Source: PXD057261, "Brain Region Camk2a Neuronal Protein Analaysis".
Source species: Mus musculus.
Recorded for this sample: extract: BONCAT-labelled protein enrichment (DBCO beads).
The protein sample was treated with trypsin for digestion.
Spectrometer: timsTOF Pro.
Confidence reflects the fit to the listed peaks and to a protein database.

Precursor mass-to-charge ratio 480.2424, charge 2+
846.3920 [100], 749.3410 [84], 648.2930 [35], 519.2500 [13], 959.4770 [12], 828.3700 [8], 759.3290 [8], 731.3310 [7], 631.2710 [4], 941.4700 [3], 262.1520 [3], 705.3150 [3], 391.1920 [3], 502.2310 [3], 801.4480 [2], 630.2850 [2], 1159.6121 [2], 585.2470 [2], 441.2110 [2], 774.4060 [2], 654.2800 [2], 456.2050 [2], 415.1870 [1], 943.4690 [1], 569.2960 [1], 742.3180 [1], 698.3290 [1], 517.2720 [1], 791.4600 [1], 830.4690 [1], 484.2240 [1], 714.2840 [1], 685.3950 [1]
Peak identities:
m/z 262.1520: y2 +SR
m/z 391.1920: y3 +E
m/z 519.2500: y4 +Q
m/z 648.2930: y5 +E
m/z 749.3410: y6 +T
m/z 846.3920: y7 +P
m/z 569.2960: b5
m/z 698.3290: b6 +E
m/z 630.2850: y5-H2O
m/z 631.2710: y5-NH3
m/z 731.3310: y6-H2O
m/z 415.1870: y7-NH3++
m/z 959.4770: precursor
m/z 456.2050: internal PTEQ
m/z 585.2470: internal PTEQE
Top candidate: LPTEQESR
Chance of being right: 99%
Modifications: none
Molecular formula: C39H66N12O16
Calculated monoisotopic mass: 958.4720 Da
Explained intensity: 86%
Backbone bonds with an ion: 6 of 7
From protein: PHD finger protein 24 (Phf24, Q80TL4)
Location: 362-369
Termini: one end was not made by the enzyme
Order not shown by the fragments: S7-R8